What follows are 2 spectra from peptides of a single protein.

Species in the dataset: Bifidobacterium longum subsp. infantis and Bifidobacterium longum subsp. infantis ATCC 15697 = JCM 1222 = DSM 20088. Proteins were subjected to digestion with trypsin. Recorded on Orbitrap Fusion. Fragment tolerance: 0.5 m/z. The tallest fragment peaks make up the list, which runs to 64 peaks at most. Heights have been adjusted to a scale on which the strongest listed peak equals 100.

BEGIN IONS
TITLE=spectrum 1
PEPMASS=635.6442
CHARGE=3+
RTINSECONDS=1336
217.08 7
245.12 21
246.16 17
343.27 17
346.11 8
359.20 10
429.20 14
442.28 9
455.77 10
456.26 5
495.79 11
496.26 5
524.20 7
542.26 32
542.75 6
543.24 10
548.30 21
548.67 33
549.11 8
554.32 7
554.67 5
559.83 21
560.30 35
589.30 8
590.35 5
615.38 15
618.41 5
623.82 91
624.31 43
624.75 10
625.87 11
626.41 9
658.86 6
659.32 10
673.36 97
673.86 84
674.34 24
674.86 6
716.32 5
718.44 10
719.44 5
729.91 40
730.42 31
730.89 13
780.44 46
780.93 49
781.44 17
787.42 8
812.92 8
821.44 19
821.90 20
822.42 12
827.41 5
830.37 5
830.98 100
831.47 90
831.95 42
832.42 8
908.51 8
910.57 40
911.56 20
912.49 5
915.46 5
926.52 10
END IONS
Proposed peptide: DETTIVQGAGSKEDIDAR [0.99]
Identified fragments: [(589.30, "y5+"), (718.44, "y6+"), (495.79, "y9++"), (559.83, "y11++"), (623.82, "y12++"), (673.36, "y13++"), (729.91, "y14++"), (780.44, "y15++"), (245.12, "b2+"), (346.11, "b3+"), (560.30, "b5+"), (659.32, "b6+"), (787.42, "b7+"), (658.86, "b13++"), (716.32, "b14++"), (830.37, "b16++"), (343.27, "y3-H2O+"), (456.26, "y4-H2O+"), (429.20, "b4-H2O+"), (542.26, "b5-H2O+"), (827.41, "b8-NH3+"), (821.44, "b16-H2O++"), (217.08, "a2+"), (719.44, "y6+ M+1")]

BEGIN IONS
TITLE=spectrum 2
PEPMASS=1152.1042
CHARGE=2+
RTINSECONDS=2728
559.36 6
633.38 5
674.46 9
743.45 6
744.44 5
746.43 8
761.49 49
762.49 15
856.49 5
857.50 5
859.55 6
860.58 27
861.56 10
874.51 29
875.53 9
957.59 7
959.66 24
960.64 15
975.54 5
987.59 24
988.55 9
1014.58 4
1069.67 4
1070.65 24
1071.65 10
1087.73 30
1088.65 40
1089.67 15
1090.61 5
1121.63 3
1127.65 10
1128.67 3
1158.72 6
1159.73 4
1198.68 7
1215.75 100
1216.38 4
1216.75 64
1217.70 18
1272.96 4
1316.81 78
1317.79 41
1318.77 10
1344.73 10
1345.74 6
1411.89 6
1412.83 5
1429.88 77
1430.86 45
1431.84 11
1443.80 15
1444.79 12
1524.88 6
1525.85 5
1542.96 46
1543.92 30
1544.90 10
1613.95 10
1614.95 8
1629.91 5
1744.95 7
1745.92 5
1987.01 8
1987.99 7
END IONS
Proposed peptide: AMLQDMAILTGAQVVSDELGLK [0.99]
Identified fragments: [(674.46, "y6+"), (761.49, "y7+"), (860.58, "y8+"), (959.66, "y9+"), (1087.73, "y10+"), (1158.72, "y11+"), (1215.75, "y12+"), (1316.81, "y13+"), (1429.88, "y14+"), (1542.96, "y15+"), (1613.95, "y16+"), (874.51, "b8+"), (987.59, "b9+"), (1088.65, "b10+"), (1344.73, "b13+"), (1443.80, "b14+"), (1629.91, "b16+"), (1987.01, "b19+"), (1069.67, "y10-H2O+"), (1411.89, "y14-H2O+"), (856.49, "b8-H2O+"), (1127.65, "b11-H2O+"), (1070.65, "b10-H2O+ or y10-NH3+"), (762.49, "y7+ M+1"), (861.56, "y8+ M+1"), (875.53, "b8+ M+1"), (960.64, "y9+ M+1"), (988.55, "b9+ M+1"), (1089.67, "b10+ M+1"), (1159.73, "y11+ M+1"), (1317.79, "y13+ M+1"), (1345.74, "b13+ M+1"), (1430.86, "y14+ M+1"), (1444.79, "b14+ M+1"), (1543.92, "y15+ M+1"), (1614.95, "y16+ M+1"), (1987.99, "b19+ M+1")]

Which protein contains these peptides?
Chaperonin GroEL (groEL, B7GPR8, Bifidobacterium longum).

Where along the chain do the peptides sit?
AMLQDMAILTGAQVVSDELGLK (285-306), DETTIVQGAGSKEDIDAR (326-343).

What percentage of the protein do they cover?
Covered: 40 of 541 residues = 7%.